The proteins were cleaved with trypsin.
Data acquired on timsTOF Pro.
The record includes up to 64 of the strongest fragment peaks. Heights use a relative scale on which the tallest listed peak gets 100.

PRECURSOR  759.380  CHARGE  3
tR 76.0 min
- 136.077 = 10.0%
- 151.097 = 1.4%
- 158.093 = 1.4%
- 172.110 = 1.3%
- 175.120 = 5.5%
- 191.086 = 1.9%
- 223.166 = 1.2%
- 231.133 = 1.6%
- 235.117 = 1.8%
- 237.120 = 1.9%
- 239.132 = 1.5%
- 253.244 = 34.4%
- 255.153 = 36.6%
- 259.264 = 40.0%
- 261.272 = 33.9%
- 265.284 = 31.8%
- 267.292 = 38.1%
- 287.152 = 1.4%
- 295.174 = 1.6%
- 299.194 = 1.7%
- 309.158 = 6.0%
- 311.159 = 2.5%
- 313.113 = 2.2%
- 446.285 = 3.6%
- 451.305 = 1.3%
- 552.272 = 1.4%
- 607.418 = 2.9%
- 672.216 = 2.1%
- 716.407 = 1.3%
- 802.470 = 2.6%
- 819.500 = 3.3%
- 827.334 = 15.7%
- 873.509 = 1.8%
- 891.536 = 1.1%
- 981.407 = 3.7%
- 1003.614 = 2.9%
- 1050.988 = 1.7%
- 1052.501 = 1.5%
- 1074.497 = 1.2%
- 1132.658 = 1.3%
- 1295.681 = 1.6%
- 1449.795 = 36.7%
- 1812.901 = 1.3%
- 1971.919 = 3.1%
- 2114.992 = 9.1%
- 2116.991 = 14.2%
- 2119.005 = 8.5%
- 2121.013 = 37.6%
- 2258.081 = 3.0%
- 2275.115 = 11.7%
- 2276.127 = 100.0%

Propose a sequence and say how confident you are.
[+304.2071]-C[+57.0215]SC[+57.0215]DPGYELAPDK[+304.2071]R 99%

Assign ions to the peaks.
m/z 175.120: y1
m/z 607.418: y2
m/z 819.500: y4
m/z 1003.614: y6
m/z 1132.658: y7
m/z 1449.795: y10
m/z 552.272: b2
m/z 827.334: b4
m/z 981.407: b6
m/z 158.093: y1-NH3
m/z 802.470: y4-NH3
m/z 873.509: y5-NH3
m/z 716.407: y10-H2O^2+
m/z 2276.127: precursor
m/z 136.077: imm Y

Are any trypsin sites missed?
After K13; 1 in total.

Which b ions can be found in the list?
b2, b4 and b6.